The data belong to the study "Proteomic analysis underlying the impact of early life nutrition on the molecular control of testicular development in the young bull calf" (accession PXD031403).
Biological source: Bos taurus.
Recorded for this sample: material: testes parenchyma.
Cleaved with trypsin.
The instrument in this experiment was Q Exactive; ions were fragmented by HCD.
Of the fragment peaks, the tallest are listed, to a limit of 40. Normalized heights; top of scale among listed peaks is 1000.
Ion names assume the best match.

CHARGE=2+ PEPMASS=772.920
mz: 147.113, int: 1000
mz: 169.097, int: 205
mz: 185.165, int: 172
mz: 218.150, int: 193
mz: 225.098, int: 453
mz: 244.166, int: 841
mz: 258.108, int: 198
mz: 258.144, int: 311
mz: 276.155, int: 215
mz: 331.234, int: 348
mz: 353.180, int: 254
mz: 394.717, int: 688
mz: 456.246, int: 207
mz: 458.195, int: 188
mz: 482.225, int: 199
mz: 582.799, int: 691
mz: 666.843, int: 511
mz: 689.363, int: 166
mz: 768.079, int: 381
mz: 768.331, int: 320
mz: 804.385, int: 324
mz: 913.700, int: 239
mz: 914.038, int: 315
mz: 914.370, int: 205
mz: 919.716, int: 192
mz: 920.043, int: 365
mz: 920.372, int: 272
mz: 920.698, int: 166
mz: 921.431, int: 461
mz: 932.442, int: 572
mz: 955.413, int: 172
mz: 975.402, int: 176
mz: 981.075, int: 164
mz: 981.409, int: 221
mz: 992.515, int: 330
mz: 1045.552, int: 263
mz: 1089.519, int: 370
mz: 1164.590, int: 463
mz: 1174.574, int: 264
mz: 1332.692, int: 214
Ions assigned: 147.113: y1; 185.165: a2; 244.166: y2; 456.246: y4; 582.799: y11^2+; 666.843: y13^2+; 1164.590: y11; 1332.692: y13
Best candidate: VLPAPGQESPIPDPK
Certainty: 90%
Molecular formula: C70H113N17O22
Calculated monoisotopic mass: 1543.8246 Da
Share of listed intensity explained: 31%
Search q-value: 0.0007
Neutral mass: 1543.825 Da